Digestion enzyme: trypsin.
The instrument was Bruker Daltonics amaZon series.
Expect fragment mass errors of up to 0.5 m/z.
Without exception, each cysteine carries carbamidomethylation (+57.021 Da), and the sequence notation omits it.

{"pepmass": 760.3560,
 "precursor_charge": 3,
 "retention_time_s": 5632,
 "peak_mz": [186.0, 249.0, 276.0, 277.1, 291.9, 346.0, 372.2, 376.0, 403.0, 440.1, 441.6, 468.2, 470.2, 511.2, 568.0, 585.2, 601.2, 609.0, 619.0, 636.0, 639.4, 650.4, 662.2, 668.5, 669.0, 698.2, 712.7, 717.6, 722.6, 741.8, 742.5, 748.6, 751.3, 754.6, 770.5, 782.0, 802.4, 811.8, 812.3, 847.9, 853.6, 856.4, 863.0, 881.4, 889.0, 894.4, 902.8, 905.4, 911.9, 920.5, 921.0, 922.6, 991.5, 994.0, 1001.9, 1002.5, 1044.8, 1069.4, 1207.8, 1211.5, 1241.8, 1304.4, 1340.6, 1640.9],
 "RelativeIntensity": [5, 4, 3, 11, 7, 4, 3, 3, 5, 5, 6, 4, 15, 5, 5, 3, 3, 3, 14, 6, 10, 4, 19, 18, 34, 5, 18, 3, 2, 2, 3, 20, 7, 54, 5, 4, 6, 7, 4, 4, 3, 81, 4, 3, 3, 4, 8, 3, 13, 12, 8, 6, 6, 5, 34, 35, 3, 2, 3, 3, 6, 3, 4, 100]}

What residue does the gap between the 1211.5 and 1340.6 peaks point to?
The residue matching the gap of 129.1 is glutamate (E), residue mass 129.0.

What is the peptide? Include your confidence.
FEYQATDSTPAEPEKIPMPK
Confidence: high

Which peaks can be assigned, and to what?
mz,ion
277.1,b2
440.1,b3
470.2,y8^2+ or y13-17^3+
585.2,y5
619.0,y11^2+
639.4,b5
668.5,y18^3+
712.7,y13^2+
754.6,prec-18^3+
770.5,y14^2+
856.4,y16^2+
911.9,y17-18^2+ or y17-17^2+
920.5,y17^2+
922.6,y8-17
1001.9,y18^2+
1211.5,b11
1340.6,b12
1640.9,y15

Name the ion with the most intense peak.
What appears at m/z 1640.9 is y15, namely the last 15 residues (TDSTPAEPEKIPMPK), charge 1+.

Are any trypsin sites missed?
1; cleavage was missed after K15.